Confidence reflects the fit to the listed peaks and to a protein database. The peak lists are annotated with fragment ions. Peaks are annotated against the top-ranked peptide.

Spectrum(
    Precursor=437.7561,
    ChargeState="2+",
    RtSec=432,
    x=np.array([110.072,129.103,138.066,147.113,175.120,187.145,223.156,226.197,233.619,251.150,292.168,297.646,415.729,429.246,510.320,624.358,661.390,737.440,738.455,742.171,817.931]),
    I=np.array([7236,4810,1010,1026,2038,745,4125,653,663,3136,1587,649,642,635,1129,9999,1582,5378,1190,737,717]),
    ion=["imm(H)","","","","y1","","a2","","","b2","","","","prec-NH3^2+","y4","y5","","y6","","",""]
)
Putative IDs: {"HLNHVVR": 0.98}
Mods: none
Mass error: +4.9 ppm
Matched intensity: 68%
Bonds covered: 4 of 6
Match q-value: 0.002
Order taken from the database: H4-V6

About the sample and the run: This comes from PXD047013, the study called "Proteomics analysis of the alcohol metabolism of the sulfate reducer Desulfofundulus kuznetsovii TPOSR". Organism(s): Desulfofundulus sp. TPOSR. Recorded for this sample: strain: TPOSR (DSM 110707); genome: GCF_011393055.1; material: cells; treatment: lactate (20 mM) as electron donor; time: mid-exponential phase. The protease here was trypsin. Precursors were fragmented using HCD; instrument: Orbitrap Exploris 480.